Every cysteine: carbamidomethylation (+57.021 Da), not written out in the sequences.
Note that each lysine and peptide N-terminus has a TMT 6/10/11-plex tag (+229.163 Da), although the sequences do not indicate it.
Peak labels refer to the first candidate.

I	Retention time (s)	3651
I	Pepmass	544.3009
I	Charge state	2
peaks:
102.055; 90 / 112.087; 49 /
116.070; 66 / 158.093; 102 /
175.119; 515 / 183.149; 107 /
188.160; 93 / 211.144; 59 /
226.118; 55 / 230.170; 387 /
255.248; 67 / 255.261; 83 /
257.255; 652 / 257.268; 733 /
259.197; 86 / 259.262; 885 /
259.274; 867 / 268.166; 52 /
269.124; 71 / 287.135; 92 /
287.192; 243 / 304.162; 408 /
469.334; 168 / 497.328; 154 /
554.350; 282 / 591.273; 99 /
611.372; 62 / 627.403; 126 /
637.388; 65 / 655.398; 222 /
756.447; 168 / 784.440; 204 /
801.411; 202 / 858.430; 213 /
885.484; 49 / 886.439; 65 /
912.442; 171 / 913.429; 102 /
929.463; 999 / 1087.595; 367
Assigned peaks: none made
Best hit: none found
Measured neutral mass: 1086.587 Da

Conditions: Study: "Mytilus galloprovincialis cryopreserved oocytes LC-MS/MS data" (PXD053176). The specimen is from Mytilus galloprovincialis. Conditions of this sample: material: oocytes; multiplexed conditions: seawater control, DMSO 1.5 M, ethylene glycol 1.5 M, each cryoprotectant with flash freezing or monitored slow freezing; fraction: 2. The digesting enzyme was trypsin. What were the spectra measured on? LTQ Orbitrap Elite.